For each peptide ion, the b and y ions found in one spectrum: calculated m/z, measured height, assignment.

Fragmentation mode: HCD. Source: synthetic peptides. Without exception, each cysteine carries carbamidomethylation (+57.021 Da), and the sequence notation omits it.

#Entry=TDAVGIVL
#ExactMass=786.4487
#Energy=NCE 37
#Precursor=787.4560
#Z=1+
132.102: 0.01 y1
217.082: 0.93 b2
231.170: 0.18 y2
288.119: 1.00 b3
387.187: 0.15 b4
444.209: 0.29 b5
557.293: 0.06 b6
END

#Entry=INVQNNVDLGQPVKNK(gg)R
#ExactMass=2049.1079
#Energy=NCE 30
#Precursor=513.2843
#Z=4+
175.119: 0.02 y1
228.134: 0.14 b2
327.203: 0.07 b3
428.262: 0.23 y6++
455.261: 0.05 b4
492.291: 0.01 y7++
520.802: 0.24 y8++
531.300: 0.04 y3
569.304: 0.07 b5
577.344: 0.30 y9++
634.857: 1.00 y10++
659.395: 0.05 y4
683.347: 0.16 b6
684.391: 0.11 y11++
741.413: 0.02 y12++
758.463: 0.02 y5
798.434: 0.02 y13++
855.516: 0.30 y6
1040.596: 0.02 y8
END

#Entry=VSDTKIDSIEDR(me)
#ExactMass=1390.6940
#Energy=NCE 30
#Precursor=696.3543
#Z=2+
187.108: 0.08 b2
189.135: 0.20 y1
302.135: 0.12 b3
304.162: 0.17 y2
403.182: 0.20 b4
433.204: 0.08 y3
495.267: 0.21 y8++
531.277: 0.07 b5
545.791: 0.51 y9++
546.288: 0.22 y4
603.304: 0.19 y10++
633.320: 0.35 y5
644.361: 0.15 b6
646.820: 0.42 y11++
748.347: 0.66 y6
759.388: 0.09 b7
861.431: 1.00 y7
989.526: 0.23 y8
1090.574: 0.09 y9
1205.601: 0.04 y10
END

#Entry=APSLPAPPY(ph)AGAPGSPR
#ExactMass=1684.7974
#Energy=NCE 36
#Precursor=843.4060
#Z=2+
169.097: 0.15 b2
175.119: 0.02 y1
256.129: 0.25 b3
272.172: 0.07 y2
359.204: 0.02 y3
369.213: 0.07 b4
466.266: 0.03 b5
513.278: 0.18 y5
526.732: 0.19 y10++
537.303: 0.03 b6
575.258: 1.00 y11++
584.315: 0.03 y6
641.337: 0.06 y7
659.303: 0.01 y13++
712.374: 0.05 y8
955.403: 0.03 y9
1052.456: 0.13 y10
1149.509: 0.49 y11
1220.546: 0.07 y12
1317.599: 0.31 y13
1517.715: 0.01 y15
END

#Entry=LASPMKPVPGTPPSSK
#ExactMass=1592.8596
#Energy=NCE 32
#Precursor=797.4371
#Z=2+
147.113: 0.05 y1
185.128: 0.12 b2
234.145: 0.09 y2
272.160: 0.08 b3
321.177: 0.04 y3
369.213: 0.04 b4
418.230: 0.17 y4
500.254: 0.06 b5
515.282: 1.00 y5
547.814: 0.09 y11++
613.334: 0.02 y12++
616.330: 0.04 y6
628.349: 0.04 b6
661.860: 0.20 y13++
673.352: 0.03 y7
705.376: 0.16 y14++
725.401: 0.03 b7
770.404: 0.72 y8
824.470: 0.09 b8
869.473: 0.04 y9
966.525: 0.68 y10
1079.592: 0.17 b11
1094.620: 0.08 y11
1225.661: 0.02 y12
1322.714: 0.04 y13
END

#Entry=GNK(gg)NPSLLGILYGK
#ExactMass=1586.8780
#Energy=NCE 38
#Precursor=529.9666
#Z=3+
147.113: 0.12 y1
172.072: 0.07 b2
204.134: 0.50 y2
264.630: 0.02 b4++
313.156: 0.02 b5++
356.672: 0.02 b6++
367.198: 0.93 y3
414.210: 0.16 b3
480.282: 0.52 y4
528.253: 0.27 b4
593.366: 0.14 y5
625.305: 0.02 b5
650.387: 1.00 y6
712.337: 0.18 b6
763.471: 0.44 y7
825.421: 0.24 b7
876.555: 0.17 y8
963.587: 0.04 y9
995.527: 0.02 b9
1060.640: 0.03 y10
END